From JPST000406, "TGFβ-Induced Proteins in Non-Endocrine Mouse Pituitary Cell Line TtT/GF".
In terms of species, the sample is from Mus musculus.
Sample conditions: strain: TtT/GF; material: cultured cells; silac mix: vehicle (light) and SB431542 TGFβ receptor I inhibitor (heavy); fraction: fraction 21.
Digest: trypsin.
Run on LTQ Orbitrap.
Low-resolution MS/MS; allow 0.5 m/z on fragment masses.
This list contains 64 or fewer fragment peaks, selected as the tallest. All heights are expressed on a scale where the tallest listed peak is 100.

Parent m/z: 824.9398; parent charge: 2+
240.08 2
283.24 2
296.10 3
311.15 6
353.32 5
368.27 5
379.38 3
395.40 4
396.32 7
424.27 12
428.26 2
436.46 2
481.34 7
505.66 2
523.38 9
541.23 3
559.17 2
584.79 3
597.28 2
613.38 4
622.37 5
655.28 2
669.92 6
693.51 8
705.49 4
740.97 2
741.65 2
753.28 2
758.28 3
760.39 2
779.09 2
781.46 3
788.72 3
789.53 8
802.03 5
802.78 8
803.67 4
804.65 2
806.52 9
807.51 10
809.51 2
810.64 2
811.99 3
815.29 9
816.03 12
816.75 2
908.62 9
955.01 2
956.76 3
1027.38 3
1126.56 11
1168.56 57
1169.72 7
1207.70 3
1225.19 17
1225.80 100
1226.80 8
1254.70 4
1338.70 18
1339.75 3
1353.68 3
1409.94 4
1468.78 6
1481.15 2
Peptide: APAAIGPYSQAVQVDR[Label:13C(6)] (prob. 0.99)
PTMs: a heavy SILAC label on R16 | Neutral mass: 1647.865 Da
Peak labels:
240.08: b(3)
296.10: y(2)
311.15: b(4)
395.40: y(3)
396.32: a(5)
424.27: b(5)
481.34: b(6)
523.38: y(4)
584.79: y(10)²⁺
613.38: y(11)²⁺
622.37: y(5)
669.92: y(12)²⁺
693.51: y(6)
705.49: y(13)²⁺
740.97: y(14)²⁺
789.53: y(15)²⁺
816.03: parent-H2O²⁺
908.62: y(8)
1027.38: b(11)
1126.56: b(12)
1168.56: y(10)
1169.72: y(10) iso1
1207.70: y(11)-H2O
1225.80: y(11)
1226.80: y(11) iso1
1254.70: b(13)
1338.70: y(12)
1339.75: y(12) iso1
1353.68: b(14)
1409.94: y(13)
1468.78: b(15)